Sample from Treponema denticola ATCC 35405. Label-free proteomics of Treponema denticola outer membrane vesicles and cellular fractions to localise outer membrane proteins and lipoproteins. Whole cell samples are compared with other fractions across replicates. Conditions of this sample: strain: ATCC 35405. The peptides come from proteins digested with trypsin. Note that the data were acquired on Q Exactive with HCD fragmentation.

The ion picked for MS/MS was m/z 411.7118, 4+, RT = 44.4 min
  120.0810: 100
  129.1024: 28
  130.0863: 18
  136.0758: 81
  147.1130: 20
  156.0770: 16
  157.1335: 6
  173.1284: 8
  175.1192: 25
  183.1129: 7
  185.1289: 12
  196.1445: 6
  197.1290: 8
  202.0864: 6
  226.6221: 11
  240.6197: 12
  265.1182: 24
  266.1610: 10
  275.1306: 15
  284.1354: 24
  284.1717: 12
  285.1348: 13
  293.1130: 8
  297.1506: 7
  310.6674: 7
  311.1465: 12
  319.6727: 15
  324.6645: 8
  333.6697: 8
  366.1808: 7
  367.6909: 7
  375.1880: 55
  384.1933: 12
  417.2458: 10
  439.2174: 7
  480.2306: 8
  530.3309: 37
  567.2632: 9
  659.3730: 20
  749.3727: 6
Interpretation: REGHSVTVFEAFHK (confidence 90%)
Calculated monoisotopic mass: 1642.8216 Da
Error: -2.1 ppm
Bond coverage: 6 of 13
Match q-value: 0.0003
Species: Treponema denticola
Precursor neutral mass: 1642.818 Da
What each peak is: imm(F) = 120.0810, y1-H2O = 129.1024, y1-NH3 = 130.0863, y1 = 147.1130, b4^2 = 240.6197, y2-H2O = 266.1610, b5-H2O^2 = 275.1306, b5^2 = 284.1354, y2 = 284.1717, int FH = 285.1348, b6-H2O^2 = 324.6645, b6^2 = 333.6697, b7-H2O^2 = 375.1880, b7^2 = 384.1933, b4 = 480.2306, b5 = 567.2632, b13^2 = 749.3727